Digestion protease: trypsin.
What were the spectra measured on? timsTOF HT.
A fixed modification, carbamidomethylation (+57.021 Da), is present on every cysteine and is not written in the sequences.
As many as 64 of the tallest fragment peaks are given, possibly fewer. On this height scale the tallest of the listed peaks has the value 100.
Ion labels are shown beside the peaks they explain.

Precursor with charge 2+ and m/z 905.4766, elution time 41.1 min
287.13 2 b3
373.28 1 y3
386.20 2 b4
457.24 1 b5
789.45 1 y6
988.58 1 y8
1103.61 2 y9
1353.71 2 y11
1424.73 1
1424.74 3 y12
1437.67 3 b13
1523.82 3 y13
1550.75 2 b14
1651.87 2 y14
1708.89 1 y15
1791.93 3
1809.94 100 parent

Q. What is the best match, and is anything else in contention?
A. TGQVASYDKATWELLK
Confidence: confident

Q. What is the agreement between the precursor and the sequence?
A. m/z calculated: 905.4727. Resulting error: +4.3 ppm.

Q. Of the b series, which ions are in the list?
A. b3, b4, b5, b13 and b14.

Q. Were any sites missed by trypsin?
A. 1 missed, following K9.